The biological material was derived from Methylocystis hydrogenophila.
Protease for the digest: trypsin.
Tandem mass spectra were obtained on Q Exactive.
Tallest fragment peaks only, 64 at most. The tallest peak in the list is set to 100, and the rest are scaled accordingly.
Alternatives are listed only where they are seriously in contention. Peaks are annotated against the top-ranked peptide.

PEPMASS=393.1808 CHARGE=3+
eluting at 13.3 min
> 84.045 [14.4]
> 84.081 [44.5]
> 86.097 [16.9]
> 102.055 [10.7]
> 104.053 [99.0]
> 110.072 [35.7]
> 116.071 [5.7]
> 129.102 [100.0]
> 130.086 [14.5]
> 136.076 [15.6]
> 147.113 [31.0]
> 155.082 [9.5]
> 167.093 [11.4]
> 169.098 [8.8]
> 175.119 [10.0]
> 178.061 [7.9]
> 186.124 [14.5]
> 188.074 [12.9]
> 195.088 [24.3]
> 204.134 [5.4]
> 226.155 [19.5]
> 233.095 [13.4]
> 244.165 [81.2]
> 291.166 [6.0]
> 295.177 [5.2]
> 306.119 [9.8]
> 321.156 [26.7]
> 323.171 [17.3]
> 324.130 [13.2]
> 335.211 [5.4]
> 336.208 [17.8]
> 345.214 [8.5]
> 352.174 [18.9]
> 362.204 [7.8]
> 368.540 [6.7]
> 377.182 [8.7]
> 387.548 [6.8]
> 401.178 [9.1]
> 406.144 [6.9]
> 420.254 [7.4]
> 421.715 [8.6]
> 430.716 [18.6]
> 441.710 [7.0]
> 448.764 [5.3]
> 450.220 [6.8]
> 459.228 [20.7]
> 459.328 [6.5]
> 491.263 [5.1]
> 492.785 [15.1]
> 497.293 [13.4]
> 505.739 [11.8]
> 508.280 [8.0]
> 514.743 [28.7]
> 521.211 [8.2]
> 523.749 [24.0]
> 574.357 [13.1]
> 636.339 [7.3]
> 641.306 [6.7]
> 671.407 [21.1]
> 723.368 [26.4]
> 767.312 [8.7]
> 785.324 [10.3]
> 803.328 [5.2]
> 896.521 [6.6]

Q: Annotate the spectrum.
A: 129.102 y1-H2O; 104.053 imm. M; 244.165 y2; 84.081 imm. K-NH3; 110.072 imm. H; 147.113 y1; 514.743 y9-H2O++; 723.368 y6; 195.088 int. GH; 523.749 y9++; 459.228 y8++; 226.155 y2-H2O; 430.716 y7++; 136.076 imm. Y; 130.086 y1-NH3; 84.045 imm. E-H2O; 233.095 a2; 324.130 int. EGH; 167.093 int. GH-CO; 102.055 imm. E; 306.119 int. EGH-H2O; 421.715 y7-H2O++; 345.214 y3; 508.280 y4; 636.339 y5; 450.220 y8-H2O++

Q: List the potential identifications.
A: MEGHSQYTPK, probability 0.99
Looks chimeric with: GKPGPAPDALKK, 3+, precursor 393.57. Ions: 186.124 b2; 459.328 y4; 574.357 y5; 671.407 y6; 896.521 y9